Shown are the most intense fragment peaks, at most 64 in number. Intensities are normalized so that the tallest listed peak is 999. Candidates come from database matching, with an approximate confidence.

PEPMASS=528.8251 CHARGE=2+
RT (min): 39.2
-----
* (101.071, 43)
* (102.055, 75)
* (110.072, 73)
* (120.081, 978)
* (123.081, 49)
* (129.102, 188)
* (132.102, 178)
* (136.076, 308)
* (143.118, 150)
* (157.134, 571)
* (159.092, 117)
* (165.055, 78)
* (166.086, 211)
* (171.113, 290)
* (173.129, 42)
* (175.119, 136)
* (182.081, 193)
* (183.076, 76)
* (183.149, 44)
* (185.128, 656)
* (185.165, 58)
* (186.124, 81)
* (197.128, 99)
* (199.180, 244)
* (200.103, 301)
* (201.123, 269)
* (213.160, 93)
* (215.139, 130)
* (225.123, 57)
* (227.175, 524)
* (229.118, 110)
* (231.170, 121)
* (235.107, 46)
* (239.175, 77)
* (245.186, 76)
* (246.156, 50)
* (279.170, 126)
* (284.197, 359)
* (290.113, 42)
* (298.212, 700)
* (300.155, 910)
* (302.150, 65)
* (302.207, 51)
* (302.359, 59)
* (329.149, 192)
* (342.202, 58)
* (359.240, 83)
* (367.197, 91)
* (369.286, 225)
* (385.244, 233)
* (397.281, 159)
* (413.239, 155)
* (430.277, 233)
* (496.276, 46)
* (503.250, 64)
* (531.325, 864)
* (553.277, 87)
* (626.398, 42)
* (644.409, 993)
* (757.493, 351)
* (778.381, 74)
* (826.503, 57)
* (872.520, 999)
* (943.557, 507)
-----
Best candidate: IADILTAIAR [very strong, 99%]
Modified residues: none
Chemical formula: C47H85N13O14
Calculated monoisotopic mass: 1055.6339 Da
Matched intensity: 56%
Backbone bonds with an ion: 9 of 9
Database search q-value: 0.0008
Order not fixed by the main ion series: none
Annotated peaks: a2 = 157.134 | y1 = 175.119 | b2 = 185.128 | int. LT-H2O = 197.128 | int. IL-CO = 199.180 | int. DI-CO = 201.123 | int. LT = 215.139 | int. IL = 227.175 | int. DI = 229.118 | y2 = 246.156 | b3 = 300.155 | int. DIL = 342.202 | y3 = 359.240 | a4 = 385.244 | b4 = 413.239 | y4 = 430.277 | y5 = 531.325 | y6-H2O = 626.398 | y6 = 644.409 | y7 = 757.493 | y8 = 872.520 | y9 = 943.557

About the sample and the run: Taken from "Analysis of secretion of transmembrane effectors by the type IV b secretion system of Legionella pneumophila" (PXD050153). Sample: Legionella pneumophila. Peptides were generated by digestion with trypsin. Fragmentation by HCD; spectra measured on Q Exactive.